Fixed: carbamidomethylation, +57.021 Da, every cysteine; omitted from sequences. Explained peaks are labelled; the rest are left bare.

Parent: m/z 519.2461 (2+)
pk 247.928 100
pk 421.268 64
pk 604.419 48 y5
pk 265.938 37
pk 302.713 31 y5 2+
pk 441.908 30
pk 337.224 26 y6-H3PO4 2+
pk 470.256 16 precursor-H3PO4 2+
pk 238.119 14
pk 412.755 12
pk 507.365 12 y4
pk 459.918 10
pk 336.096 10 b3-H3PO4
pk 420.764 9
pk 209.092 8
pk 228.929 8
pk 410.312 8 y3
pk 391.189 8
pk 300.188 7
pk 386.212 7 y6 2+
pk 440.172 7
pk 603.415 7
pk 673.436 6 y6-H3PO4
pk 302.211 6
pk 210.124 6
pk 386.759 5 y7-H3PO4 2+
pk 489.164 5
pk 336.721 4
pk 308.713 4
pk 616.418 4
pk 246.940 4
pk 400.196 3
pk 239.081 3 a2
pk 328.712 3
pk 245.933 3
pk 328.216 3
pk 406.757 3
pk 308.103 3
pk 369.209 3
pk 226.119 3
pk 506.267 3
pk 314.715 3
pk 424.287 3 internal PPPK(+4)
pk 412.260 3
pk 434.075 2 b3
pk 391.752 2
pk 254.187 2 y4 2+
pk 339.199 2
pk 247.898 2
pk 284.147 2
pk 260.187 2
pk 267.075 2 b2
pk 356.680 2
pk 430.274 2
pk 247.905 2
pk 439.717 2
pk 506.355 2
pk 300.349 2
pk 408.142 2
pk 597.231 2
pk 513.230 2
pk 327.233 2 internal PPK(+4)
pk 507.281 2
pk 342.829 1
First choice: S(ph)VS(ph)PPPK(+4)R(+6)
Probability: 99%
Precursor mass error: +2.3 ppm
Explained intensity: 31%
Bond coverage: 4 of 7
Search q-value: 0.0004
Source protein: Serine/arginine-rich splicing factor 6 (SRSF6, Q13247)
Position in protein: 314-321
Organism: Homo sapiens
Neutral mass: 1036.478 Da
Order not fixed by the main ion series: S1-V2, P6-R8

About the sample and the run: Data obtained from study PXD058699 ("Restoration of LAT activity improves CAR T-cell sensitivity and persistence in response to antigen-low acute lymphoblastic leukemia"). The sample originates from Homo sapiens. Conditions of this sample: strain: Jurkat (CD22BBz CAR clone) co-incubated with NALM6; material: cells; time: 15 min co-incubation; extract: phosphopeptides (TiO2 and Fe-NTA enrichment); fraction: high pH fraction 11. Protease: trypsin. Spectra were acquired by HCD fragmentation; the instrument was Q Exactive HF-X.